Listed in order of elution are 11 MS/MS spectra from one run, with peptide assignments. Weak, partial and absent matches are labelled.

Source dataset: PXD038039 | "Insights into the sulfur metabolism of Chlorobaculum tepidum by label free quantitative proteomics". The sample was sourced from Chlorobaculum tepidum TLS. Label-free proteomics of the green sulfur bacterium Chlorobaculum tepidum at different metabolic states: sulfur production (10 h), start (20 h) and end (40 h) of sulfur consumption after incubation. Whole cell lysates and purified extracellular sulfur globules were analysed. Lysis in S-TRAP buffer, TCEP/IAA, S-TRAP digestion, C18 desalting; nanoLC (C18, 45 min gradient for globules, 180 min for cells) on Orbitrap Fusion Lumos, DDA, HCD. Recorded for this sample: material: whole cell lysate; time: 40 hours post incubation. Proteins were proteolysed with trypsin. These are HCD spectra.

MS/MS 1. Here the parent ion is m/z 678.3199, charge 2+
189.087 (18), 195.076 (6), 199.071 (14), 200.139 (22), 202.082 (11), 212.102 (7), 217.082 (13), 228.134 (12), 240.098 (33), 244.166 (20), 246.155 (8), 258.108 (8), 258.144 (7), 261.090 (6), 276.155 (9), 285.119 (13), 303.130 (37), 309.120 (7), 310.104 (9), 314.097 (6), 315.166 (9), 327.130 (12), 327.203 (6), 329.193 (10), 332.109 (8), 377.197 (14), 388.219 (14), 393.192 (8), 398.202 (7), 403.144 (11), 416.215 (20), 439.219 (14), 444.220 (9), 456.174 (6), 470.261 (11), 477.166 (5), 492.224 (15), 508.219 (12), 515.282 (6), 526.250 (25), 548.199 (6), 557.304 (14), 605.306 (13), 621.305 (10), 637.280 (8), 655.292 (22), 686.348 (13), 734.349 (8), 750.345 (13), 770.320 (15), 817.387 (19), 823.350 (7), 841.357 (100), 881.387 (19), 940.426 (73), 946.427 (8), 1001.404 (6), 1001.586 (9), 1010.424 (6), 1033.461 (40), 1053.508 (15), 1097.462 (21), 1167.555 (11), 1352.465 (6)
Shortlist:
  TSNLVADESYEK | confident
Matched peaks:
y2	276.16
y3	439.22
y4	526.25
y5	655.29
y6	770.32
y7	841.36
y8	940.43
y9	1053.51
y10	1167.56
b2	189.09
b3	303.13
b4	416.22
b5	515.28
y2-18	258.14
y5-18	637.28
y7-18	823.35
b3-18	285.12
b4-18	398.20
a4	388.22
int ES-18	199.07
int NL-28	200.14
int SN	202.08
int ES	217.08
int NL	228.13
int DES-18	314.10
int SNL	315.17
int NLV	327.20
int DES	332.11
int ADES	403.14
Further peaks fit a co-eluting peptide: EQSEM(ox)EIDMAR (2+), giving y2 246.16, b2 258.11, y3 377.20, y4 492.22, y5 605.31, y6 734.35, y7 881.39, y8 1010.42, y9 1097.46

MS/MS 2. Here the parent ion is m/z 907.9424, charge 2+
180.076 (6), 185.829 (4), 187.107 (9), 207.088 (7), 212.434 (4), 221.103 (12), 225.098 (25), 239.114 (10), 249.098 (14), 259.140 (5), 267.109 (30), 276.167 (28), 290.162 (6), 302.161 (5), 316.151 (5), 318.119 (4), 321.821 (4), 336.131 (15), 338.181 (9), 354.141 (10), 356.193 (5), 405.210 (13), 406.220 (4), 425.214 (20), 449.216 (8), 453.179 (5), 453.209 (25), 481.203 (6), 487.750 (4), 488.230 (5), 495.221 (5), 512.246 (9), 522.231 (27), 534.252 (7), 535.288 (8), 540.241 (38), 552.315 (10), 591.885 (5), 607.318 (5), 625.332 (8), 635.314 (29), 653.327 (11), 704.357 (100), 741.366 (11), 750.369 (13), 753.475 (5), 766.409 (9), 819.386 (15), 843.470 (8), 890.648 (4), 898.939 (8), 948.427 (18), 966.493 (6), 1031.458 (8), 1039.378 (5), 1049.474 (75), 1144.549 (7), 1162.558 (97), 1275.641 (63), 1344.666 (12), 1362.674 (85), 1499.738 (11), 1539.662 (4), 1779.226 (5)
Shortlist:
  SVEHSIITEDGIEETR | confident
Matched peaks:
y2	276.17
y3	405.21
y4	534.25
y6	704.36
y7	819.39
y8	948.43
y9	1049.47
y10	1162.56
y11	1275.64
y12	1362.67
y13	1499.74
y13^2+	750.37
b2	187.11
b3	316.15
b4	453.21
b5	540.24
b6	653.33
b7	766.41
y2-17	259.14
y9-18	1031.46
y10-18	1144.55
y12-18	1344.67
y13-18^2+	741.37
b5-18	522.23
b6-18	635.31
a4	425.21
a5	512.25
a6	625.33
precursor-18^2+	898.94
int HS-18	207.09
int HS	225.10
int EH-28	239.11
int EH-18	249.10
int EH	267.11
int EHS-18	336.13
int HSI	338.18
int EHS	354.14

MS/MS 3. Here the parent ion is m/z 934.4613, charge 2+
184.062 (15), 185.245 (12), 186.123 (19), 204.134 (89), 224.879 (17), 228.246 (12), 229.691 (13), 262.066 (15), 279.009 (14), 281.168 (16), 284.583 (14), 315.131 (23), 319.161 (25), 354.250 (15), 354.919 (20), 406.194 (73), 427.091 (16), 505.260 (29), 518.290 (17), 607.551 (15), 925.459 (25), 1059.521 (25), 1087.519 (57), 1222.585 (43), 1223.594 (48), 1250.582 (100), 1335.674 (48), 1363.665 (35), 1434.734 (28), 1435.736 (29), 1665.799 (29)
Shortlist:
  AENPRGELGYYIVSDGK | probable
Matched peaks:
y2	204.13
y3	319.16
y4	406.19
y5	505.26
b3	315.13
b10	1087.52
b11	1250.58
b12	1363.67
y2-18	186.12
a10	1059.52
a11	1222.59
a12	1335.67
precursor-18^2+	925.46
a11 M+1	1223.59

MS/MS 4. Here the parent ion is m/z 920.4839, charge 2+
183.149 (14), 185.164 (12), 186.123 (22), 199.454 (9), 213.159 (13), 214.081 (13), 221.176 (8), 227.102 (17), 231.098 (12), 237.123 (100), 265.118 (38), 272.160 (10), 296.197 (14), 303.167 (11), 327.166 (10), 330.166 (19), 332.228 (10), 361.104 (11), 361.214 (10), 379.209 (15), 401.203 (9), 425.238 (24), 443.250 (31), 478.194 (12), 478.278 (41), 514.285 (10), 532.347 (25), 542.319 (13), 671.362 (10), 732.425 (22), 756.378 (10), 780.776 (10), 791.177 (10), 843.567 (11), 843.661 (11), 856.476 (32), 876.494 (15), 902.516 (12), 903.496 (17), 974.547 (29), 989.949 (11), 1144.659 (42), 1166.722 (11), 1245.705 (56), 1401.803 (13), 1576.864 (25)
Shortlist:
  TYSSGVTGLEIAESIGKK | probable
Matched peaks:
y3	332.23
y5	532.35
y7	732.43
y9	974.55
y11	1144.66
y12	1245.71
y14	1401.80
b2	265.12
b5-18	478.19
a2	237.12
int TGL	272.16
int ESI	330.17
int TGLE	401.20

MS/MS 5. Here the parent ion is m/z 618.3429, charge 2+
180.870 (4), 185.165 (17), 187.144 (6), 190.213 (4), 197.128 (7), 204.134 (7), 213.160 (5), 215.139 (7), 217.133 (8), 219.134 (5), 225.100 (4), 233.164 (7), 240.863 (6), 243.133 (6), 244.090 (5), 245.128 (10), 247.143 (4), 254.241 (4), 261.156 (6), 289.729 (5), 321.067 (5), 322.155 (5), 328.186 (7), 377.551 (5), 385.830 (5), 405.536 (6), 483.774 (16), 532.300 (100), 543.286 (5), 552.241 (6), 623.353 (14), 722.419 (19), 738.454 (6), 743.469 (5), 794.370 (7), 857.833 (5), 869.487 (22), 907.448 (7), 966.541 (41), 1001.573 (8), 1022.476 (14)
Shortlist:
  TAPPFVTIAYR | confident
Matched peaks:
y5	623.35
y6	722.42
y7	869.49
y8	966.54
y8^2+	483.77
y9^2+	532.30
int TI-28	187.14
int TI-18	197.13
int TI	215.14
int PF-28	217.13
int PF	245.13
int FV	247.14

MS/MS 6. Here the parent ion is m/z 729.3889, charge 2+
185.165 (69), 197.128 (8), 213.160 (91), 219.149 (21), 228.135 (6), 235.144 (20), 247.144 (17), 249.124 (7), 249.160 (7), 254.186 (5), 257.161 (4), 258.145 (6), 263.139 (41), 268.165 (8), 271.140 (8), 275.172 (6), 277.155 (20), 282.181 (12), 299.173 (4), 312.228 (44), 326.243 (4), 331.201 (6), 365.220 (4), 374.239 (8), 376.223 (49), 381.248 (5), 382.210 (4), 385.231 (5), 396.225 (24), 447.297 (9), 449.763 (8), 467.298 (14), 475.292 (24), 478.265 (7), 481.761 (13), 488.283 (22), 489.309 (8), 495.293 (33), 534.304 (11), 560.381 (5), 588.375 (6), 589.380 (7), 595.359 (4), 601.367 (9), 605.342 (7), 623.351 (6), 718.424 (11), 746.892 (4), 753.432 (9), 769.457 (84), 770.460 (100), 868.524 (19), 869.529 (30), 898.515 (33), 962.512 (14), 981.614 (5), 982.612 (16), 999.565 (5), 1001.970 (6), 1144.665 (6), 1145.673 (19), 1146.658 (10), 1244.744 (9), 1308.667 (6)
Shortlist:
  FVFTPM(ox)IAPYVR at M+1 | likely
Matched peaks:
y4	534.30
y5	605.34
y6	718.42
y8	962.51
y8^2+	481.76
b2	247.14
y2-17	257.16
y8-64	898.52
y8-64^2+	449.76
y9-64	999.57
a2	219.15
Further peaks fit a co-eluting peptide: VIVYLVPAINVQK (2+), giving b2 213.16, y2 275.17, b3 312.23, y3 374.24, b4 475.29, y4 488.28, b5 588.38, y5 601.37, y7 769.46, y8 868.52, y9 981.61

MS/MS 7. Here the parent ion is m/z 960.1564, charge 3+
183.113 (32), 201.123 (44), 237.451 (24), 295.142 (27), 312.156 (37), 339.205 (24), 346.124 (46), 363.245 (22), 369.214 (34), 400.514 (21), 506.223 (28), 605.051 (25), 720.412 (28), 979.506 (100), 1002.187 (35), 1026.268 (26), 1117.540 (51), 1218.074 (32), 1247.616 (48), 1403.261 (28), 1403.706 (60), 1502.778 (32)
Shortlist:
  LSEEVYSLPSIASVGVAAHEAGHALQDK | possible
Matched peaks:
y12	1247.62
y14	1403.71
y15	1502.78
y20^2+	979.51
b2	201.12
b2-18	183.11
b3-18	312.16
int SEE	346.12
int PSIA	369.21

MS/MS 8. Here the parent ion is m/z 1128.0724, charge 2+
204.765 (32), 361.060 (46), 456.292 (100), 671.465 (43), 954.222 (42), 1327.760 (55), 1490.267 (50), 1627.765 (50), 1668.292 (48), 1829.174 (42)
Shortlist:
  FFNAM(ox)AETSETVAATLVPAIR | possible
Matched peaks:
y4	456.29
y13	1327.76

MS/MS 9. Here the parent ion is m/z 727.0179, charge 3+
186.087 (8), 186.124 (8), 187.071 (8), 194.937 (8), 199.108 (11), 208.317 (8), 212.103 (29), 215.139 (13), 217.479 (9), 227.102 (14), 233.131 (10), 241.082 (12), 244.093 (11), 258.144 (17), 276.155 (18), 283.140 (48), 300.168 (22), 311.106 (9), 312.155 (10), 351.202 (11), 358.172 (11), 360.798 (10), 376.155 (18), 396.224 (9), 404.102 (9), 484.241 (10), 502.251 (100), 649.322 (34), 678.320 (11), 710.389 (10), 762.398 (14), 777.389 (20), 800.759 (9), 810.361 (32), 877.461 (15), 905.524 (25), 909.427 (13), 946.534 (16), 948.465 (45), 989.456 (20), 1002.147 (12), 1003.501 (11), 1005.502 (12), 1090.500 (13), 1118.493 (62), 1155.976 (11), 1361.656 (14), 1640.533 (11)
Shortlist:
  SSGTERIEEELGELFPEEK | probable
Matched peaks:
y2	276.16
y4	502.25
y5	649.32
y6	762.40
y8	948.47
b9	989.46
b10	1118.49
y2-18	258.14
y4-18	484.24
a10	1090.50

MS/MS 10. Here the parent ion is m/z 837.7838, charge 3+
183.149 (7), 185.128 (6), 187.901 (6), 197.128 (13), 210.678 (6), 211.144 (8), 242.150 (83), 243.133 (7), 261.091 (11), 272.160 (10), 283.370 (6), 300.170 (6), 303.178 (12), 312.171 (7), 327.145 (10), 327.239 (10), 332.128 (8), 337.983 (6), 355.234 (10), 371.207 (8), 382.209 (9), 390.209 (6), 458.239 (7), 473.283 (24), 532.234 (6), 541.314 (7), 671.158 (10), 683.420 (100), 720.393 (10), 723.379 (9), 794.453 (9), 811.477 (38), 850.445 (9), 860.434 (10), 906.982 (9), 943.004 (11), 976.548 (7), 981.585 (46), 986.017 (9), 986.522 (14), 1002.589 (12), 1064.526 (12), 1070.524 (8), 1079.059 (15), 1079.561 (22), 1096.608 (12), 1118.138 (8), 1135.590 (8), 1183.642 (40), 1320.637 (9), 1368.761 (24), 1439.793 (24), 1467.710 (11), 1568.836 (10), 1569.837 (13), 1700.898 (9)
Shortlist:
  AVALWSALMEAGKSDGIQPIGLGAR | confident
Matched peaks:
y3	303.18
y5	473.28
y7	683.42
y8	811.48
y10	981.59
y11	1096.61
y12	1183.64
y14	1368.76
y15	1439.79
y15^2+	720.39
y16	1568.84
y17^2+	850.45
y18^2+	906.98
y20^2+	986.02
y21^2+	1079.06
y22^2+	1135.59
b3	242.15
b4	355.23
b5	541.31
b8-18	794.45
a4	327.24
int PI-28	183.15
int AL	185.13
int PI	211.14
int ME	261.09
int SAL	272.16
int LW	300.17
int MEA	332.13
int ALW	371.21
int ALWS	458.24
y20^2+ M+1	986.52
y21^2+ M+1	1079.56
y16 M+1	1569.84

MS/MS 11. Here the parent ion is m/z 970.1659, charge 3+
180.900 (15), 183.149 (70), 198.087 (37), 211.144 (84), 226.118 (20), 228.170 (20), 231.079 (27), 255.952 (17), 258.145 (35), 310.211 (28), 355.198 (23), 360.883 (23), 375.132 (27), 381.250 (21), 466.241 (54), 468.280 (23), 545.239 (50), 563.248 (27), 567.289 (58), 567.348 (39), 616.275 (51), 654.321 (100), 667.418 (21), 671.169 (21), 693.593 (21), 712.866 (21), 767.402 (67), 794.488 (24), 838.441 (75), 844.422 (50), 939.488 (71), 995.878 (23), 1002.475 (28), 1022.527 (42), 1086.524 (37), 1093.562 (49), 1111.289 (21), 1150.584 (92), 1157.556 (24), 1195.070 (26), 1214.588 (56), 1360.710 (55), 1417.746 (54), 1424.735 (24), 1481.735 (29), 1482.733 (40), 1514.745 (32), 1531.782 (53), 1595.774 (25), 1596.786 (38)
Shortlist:
  ASGM(ox)TVAPLVSGLINGPLGAM(ox)TALSTGFSR | probable
Matched peaks:
y4	466.24
y5	567.29
y6	654.32
y7	767.40
y8	838.44
y9	939.49
y10	1086.52
y11	1157.56
y12	1214.59
y14	1424.74
y14^2+	712.87
y15	1481.74
y16	1595.77
b6	563.25
b9	844.42
y10-64	1022.53
y11-64	1093.56
y12-64	1150.58
y15-64	1417.75
y16-64	1531.78
b3-18	198.09
b6-18	545.24
b7-18	616.28
int PL-28	183.15
int PL	211.14
int SGL	258.15
int PLV	310.21
int VAPL	381.25
int PLVSGL	567.35
y15 M+1	1482.73
y16 M+1	1596.79